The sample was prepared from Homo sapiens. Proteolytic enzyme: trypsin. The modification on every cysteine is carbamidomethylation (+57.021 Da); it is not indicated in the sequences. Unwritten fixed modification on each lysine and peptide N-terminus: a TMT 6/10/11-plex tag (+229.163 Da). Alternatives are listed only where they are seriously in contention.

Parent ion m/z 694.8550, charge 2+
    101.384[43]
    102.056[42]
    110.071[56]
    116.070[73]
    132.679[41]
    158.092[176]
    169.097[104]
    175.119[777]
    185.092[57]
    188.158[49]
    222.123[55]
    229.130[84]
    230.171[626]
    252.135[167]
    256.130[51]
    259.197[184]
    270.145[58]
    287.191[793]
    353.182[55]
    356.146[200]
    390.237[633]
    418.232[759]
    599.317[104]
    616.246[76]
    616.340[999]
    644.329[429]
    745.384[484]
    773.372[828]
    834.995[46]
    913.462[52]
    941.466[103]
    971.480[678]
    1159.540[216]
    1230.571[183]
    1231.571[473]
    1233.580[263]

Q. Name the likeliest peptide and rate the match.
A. {"GMPEEPATTAR": "99%"}

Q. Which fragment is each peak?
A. 102.06: imm. E; 158.09: y1-NH3; 169.10: internal PA; 175.12: y1; 229.13: y2-NH3; 230.17: cleaved tag; 252.14: internal PAT-H2O; 259.20: a1; 270.15: internal PAT; 287.19: b1; 356.15: internal PEE; 390.24: a2; 418.23: b2; 599.32: y6-NH3; 616.34: y6; 644.33: b4; 745.38: y7; 773.37: b5; 913.46: a7; 941.47: b7; 971.48: y9

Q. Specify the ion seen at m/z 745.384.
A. m/z 745.384 is labelled y7, which refers to the last 7 residues (EPATTAR), charge 1+.

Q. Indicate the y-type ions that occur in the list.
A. y1, y6, y7 and y9.

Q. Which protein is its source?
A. Serine/threonine-protein kinase PAK 4 (PAK4, O96013), residues 116 to 126.